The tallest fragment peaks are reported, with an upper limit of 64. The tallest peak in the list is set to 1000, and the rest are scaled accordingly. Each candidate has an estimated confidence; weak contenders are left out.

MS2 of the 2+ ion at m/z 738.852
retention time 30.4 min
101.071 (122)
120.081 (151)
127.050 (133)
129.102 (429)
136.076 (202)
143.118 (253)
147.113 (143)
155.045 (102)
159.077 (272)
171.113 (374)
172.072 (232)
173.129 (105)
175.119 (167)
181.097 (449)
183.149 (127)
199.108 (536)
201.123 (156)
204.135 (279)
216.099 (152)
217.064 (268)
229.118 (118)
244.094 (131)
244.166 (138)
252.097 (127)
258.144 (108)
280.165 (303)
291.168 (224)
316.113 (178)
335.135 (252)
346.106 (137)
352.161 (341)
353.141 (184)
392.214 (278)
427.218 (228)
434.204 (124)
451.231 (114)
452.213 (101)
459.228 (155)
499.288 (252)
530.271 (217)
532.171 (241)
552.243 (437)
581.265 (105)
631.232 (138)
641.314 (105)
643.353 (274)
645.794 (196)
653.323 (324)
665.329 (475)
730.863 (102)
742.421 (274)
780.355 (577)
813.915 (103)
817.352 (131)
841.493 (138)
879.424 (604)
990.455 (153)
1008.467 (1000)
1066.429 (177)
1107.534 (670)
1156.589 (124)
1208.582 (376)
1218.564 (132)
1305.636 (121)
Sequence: unassigned
Observed mass: 1475.689 Da

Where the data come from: Sampled organism(s): Equus caballus. Cleavage enzyme: trypsin. The fragmentation method was HCD, and the measurements were made on Q Exactive HF.